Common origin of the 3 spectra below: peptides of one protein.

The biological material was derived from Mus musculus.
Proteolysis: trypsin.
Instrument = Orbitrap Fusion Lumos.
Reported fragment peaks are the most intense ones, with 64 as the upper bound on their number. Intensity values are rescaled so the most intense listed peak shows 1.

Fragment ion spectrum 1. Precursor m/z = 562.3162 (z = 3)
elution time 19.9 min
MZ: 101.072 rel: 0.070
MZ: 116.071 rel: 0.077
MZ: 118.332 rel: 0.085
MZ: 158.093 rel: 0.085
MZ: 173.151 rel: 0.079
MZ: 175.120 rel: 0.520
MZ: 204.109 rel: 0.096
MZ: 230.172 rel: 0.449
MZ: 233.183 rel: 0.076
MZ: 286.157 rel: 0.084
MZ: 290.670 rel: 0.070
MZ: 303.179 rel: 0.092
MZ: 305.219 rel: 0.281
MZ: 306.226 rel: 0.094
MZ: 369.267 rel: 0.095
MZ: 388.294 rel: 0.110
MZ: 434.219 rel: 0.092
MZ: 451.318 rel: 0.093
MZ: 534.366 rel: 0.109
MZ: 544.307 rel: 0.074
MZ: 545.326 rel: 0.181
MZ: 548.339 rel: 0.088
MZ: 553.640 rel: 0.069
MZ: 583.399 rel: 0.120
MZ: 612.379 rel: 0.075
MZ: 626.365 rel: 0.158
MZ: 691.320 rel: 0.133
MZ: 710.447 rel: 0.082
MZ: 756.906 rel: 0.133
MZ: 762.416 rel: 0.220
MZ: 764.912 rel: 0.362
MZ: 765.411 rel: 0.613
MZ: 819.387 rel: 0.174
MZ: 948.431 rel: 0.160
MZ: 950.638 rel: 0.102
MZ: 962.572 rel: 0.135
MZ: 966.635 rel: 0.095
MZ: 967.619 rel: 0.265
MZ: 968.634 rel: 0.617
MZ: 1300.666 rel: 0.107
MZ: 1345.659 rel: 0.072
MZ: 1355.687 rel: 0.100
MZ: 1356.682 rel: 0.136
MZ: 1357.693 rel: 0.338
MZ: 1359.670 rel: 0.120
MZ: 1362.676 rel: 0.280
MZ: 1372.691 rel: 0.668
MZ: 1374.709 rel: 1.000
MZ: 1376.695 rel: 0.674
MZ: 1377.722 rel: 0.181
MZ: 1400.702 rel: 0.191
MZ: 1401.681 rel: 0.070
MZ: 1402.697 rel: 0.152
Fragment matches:
- y1 +R, 175.120
- y2 +Q, 303.179
- y3 +M, 434.219
- y5 +EQ, 691.320
- y6 +Q, 819.387
- y7 +E, 948.431
- b1^2+ +[TMTpro]-K[TMTpro], 369.267
- b5^2+, 626.365
- y1-NH3, 158.093
- y2-NH3, 286.157
- a3, 966.635
- immonium Q, 101.072
- tag ion, 305.219
What it could be:
1) [TMTpro]-K[TMTpro]EQEQMQR	99%

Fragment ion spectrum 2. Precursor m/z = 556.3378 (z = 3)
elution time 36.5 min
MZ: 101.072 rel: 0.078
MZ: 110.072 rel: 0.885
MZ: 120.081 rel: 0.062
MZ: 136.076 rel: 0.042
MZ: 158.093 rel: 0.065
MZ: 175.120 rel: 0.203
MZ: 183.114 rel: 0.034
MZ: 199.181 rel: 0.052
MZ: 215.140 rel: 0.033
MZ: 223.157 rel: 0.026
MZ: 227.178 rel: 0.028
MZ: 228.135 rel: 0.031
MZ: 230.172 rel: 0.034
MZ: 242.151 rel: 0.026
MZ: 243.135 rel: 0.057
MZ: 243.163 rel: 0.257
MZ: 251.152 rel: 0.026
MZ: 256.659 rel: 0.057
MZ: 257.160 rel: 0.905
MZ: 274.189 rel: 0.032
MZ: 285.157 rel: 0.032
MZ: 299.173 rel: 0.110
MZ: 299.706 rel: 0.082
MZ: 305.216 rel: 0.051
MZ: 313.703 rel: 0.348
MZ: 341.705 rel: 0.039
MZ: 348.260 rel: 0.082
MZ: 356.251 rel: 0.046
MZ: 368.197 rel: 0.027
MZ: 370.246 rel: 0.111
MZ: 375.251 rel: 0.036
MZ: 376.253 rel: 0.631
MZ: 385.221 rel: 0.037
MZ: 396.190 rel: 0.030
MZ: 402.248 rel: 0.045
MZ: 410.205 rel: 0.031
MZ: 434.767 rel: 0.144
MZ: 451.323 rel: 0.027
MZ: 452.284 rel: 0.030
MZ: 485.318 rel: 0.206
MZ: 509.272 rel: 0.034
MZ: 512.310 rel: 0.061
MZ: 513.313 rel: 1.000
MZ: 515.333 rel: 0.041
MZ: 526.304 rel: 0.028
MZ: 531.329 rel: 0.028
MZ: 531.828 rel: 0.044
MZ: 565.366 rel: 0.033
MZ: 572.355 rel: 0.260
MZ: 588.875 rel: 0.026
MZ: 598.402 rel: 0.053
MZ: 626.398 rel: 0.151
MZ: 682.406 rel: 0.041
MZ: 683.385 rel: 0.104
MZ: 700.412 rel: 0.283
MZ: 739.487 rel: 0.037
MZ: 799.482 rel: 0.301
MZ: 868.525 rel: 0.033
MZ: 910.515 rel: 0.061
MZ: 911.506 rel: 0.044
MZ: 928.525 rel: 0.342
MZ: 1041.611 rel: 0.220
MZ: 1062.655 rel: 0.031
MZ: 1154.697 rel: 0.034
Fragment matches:
- y1 +R, 175.120
- y2 +V, 274.189
- y3 +Q, 402.248
- y4 +L, 515.333
- y5 +G, 572.355
- y6 +Q, 700.412
- y7 +V, 799.482
- y8 +E, 928.525
- y9 +L, 1041.611
- y10 +L, 1154.697
- b1 +[TMTpro]-A, 376.253
- b2 +H, 513.313
- b2^2+, 257.160
- b3 +L, 626.398
- b3^2+, 313.703
- b4 +L, 739.487
- b4^2+, 370.246
- b5 +E, 868.525
- b5^2+, 434.767
- y1-NH3, 158.093
- y3-NH3, 385.221
- y6-NH3, 683.385
- y8-H2O, 910.515
- y8-NH3, 911.506
- a1, 348.260
- a2, 485.318
- a3, 598.402
- int LL-CO, 199.181
- int LE-CO, 215.140
- int HL-CO, 223.157
- int LL, 227.178
- int VQ, 228.135
- int LQ, 242.151
- int LE, 243.135
- int HL, 251.152
- int VQG, 285.157
- int QGL, 299.173
- immonium Q, 101.072
- immonium H, 110.072
- tag ion, 305.216
What it could be:
1) [TMTpro]-AHLLEVQGLQVR	99%

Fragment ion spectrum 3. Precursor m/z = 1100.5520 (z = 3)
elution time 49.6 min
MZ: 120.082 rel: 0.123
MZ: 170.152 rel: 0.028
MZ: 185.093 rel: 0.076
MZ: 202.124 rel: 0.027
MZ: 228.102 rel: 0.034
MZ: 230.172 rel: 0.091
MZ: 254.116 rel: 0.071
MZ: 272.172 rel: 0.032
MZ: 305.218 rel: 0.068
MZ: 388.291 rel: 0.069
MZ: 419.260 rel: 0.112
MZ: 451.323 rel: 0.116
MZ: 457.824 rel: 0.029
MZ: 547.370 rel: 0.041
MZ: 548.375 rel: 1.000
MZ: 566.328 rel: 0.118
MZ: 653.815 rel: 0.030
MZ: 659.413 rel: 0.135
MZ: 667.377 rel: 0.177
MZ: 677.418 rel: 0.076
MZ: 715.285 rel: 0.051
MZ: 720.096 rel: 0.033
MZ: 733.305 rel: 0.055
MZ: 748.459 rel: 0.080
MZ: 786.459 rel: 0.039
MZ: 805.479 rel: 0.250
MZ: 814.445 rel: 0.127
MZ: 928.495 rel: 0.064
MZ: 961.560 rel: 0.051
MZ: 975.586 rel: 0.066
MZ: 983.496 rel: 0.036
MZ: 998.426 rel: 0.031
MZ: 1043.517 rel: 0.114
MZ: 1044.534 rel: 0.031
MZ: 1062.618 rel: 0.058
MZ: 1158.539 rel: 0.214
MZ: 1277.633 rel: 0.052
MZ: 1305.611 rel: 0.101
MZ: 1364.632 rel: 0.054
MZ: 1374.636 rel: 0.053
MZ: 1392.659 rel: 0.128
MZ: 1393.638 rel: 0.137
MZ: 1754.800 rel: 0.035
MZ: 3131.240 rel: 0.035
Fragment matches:
- y1 +K[TMTpro], 451.323
- y2 +P, 548.375
- y3 +E, 677.418
- y4 +A, 748.459
- y5 +G, 805.479
- y7 +GL, 975.586
- y8 +S, 1062.618
- b1 +[TMTpro]-N, 419.260
- b2 +F, 566.328
- b3 +T, 667.377
- b4 +F, 814.445
- b5 +N, 928.495
- b6 +D, 1043.517
- b7 +D, 1158.539
- b8 +F, 1305.611
- b9 +S, 1392.659
- y3-H2O, 659.413
- b9-H2O, 1374.636
- int SP, 185.093
- immonium F, 120.082
- tag ion, 305.218
What it could be:
1) [TMTpro]-NFTFNDDFSPSSTSSADLSGLGAEPK[TMTpro]	99%

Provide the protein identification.
Neurabin-1 (Ppp1r9a, H3BJD6).

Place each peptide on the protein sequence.
AHLLEVQGLQVR (799-810), NFTFNDDFSPSSTSSADLSGLGAEPK (1126-1151), KEQEQMQR (1270-1277).

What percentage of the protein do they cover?
Residues covered: 46; residues in the protein: 1292; coverage: 4%.